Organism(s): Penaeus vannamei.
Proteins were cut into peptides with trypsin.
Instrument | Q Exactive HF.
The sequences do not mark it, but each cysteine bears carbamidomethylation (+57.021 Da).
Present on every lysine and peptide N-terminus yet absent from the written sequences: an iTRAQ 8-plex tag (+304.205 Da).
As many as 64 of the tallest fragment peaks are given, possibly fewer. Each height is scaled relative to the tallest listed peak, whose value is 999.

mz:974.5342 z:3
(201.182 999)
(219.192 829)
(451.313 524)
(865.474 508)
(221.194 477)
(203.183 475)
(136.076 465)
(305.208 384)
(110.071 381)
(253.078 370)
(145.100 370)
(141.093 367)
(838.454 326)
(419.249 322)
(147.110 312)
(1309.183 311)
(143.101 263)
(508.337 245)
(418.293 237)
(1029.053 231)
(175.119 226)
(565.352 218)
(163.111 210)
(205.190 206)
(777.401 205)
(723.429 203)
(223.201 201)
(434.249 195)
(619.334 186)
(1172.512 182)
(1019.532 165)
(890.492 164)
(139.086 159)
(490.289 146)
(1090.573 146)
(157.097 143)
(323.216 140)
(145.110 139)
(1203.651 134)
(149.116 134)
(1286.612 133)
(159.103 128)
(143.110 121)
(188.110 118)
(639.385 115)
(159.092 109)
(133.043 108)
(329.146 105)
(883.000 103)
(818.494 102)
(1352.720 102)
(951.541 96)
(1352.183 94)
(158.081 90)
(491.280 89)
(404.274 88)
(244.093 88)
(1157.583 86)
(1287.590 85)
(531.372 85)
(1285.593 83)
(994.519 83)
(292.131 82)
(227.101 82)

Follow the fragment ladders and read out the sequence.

With a charge of 3+, the precursor at m/z 974.5342 amounts to 2920.581 Da as a neutral molecule.

Reading from the C-terminal end, the y series starts at water plus a proton (19.018):
y1 451.313: +432.295 = K(+304.21)
y2 508.337: +57.024 = G
y3 639.385: +131.048 = M
y5 865.474: +226.089 = a gap that could be E + P
y6 994.519: +129.045 = E
y7 1157.583: +163.064 = Y
y8 1286.612: +129.029 = E
Subtracting the last y ion from MH+: 1634.98 = residues not identified by this step

Stepping through the b ions from the N-terminus, beginning from a proton (1.007):
b1 419.249: +418.242 = N with the terminal +304.21
b2 490.289: +71.040 = A
b3 619.334: +129.045 = E
b5 777.401: +158.067 = a gap that could be A + S, or G + T
b6 890.492: +113.091 = L/I
b7 1019.532: +129.040 = E
b8 1090.573: +71.041 = A
b9 1203.651: +113.078 = L/I

b 1203.651 plus y 1286.612 differs from the neutral mass plus two protons by 432.33 = K(+304.21)

Result: NAE<158.067>LEALKEYE<226.089>MGK, incomplete where a mass is shown. L = Leu or Ile.

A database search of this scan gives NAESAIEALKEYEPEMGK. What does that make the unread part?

158.067 = SA (calculated 158.069)
226.089 = PE (calculated 226.095)
Its calculated mass is 2920.562 Da, and the precursor gives 2920.581.

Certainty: secure
Peak assignments: 136.076 -> Imm-Y, 419.249 -> b1, 451.313 -> y1, 490.289 -> b2, 508.337 -> y2, 619.334 -> b3, 639.385 -> y3, 777.401 -> b5, 818.494 -> b10++, 865.474 -> y5, 883.000 -> b11++, 890.492 -> b6, 994.519 -> y6, 1019.532 -> b7, 1029.053 -> b13++, 1090.573 -> b8, 1157.583 -> y7, 1203.651 -> b9, 1286.612 -> y8